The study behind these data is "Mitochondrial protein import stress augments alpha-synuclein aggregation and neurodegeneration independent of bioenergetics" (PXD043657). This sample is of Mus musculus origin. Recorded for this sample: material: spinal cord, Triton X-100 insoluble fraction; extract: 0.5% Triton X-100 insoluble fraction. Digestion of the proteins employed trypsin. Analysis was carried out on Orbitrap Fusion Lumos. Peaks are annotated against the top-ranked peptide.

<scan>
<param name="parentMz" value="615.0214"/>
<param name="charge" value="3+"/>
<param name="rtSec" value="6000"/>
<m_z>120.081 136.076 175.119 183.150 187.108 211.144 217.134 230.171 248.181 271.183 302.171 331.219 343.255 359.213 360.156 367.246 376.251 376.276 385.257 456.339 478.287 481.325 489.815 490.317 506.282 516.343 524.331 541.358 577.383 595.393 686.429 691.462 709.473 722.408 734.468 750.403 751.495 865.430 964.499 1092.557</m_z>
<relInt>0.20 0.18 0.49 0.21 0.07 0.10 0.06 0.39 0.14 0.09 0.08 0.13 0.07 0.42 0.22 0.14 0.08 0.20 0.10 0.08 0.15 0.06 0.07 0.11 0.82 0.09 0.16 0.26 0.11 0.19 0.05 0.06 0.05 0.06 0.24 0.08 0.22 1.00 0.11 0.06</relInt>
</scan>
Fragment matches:
m/z 175.119: y1
m/z 331.219: y2
m/z 541.358: y4
m/z 271.183: y4 2+
m/z 751.495: y6
m/z 376.251: y6 2+
m/z 489.815: y8 2+
m/z 359.213: b1
m/z 506.282: b2
m/z 750.403: b4
m/z 865.430: b5
m/z 964.499: b6
m/z 1092.557: b7
m/z 524.331: y4-NH3
m/z 734.468: y6-NH3
m/z 478.287: a2
m/z 722.408: a4
m/z 183.150: internal PI-CO
m/z 211.144: internal PI
m/z 360.156: internal PFD
m/z 367.246: internal PLR
m/z 577.383: internal PIPLR
m/z 120.081: imm. F
m/z 230.171: intact tag
Possible peptides:
1) (tmt)-EFPFDVQPIPLRR	99%
Monoisotopic mass: 1842.0355 Da | Matched intensity: 79% | Cleavages seen: 9 of 12 | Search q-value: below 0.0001 | Protein: Axin interactor, dorsalization-associated protein (Aida, Q8C4Q6) | Location: 107-119 | Taxon: Mus musculus | Order not fixed by the main ion series: P3-F4, P8-I9, P10-L11